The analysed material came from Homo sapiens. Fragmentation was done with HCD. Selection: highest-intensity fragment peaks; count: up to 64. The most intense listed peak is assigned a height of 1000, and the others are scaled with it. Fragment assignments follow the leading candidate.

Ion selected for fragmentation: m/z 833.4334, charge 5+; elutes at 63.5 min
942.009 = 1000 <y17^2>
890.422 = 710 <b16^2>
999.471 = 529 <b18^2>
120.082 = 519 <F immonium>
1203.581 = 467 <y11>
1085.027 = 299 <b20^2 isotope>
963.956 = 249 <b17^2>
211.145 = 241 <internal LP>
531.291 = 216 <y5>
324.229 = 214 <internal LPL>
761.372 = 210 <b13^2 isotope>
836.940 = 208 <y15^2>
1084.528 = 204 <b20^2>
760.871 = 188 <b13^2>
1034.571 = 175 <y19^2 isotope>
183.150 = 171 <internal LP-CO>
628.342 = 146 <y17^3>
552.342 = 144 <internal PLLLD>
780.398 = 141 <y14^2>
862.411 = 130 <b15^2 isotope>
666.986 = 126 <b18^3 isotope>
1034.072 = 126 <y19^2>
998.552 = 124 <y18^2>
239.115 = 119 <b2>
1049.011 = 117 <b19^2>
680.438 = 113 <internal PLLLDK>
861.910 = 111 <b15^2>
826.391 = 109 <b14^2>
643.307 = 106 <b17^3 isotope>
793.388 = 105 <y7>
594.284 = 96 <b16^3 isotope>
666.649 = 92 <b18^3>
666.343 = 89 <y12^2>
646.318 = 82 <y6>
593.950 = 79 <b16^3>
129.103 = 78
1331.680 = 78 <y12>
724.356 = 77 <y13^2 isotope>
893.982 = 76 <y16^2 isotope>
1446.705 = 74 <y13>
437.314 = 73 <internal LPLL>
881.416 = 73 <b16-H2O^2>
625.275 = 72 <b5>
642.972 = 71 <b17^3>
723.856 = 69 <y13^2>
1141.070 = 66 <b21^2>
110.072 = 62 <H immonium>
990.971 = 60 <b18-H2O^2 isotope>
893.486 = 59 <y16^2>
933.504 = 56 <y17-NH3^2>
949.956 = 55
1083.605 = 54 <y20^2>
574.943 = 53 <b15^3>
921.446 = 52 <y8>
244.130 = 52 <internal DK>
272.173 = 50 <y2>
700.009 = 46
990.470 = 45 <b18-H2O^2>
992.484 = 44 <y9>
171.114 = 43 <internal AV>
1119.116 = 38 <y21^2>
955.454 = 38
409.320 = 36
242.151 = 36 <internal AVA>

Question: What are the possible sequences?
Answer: HTAWEPSRPFPVDMAGFAVALPLLLDKPNAQFDSTAPR
Confidence: very high
Competing matches: none close

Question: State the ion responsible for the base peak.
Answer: m/z 942.009: y17^2, the last 17 residues (PLLLDKPNAQFDSTAPR), charge 2+.

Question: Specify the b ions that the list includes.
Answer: b2, b5, b13, b14, b15, b16, b17, b18, b19, b20 and b21.

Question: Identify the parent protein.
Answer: Galactosylgalactosylxylosylprotein 3-beta-glucuronosyltransferase 3 (B3GAT3, O94766), residues 240 to 277.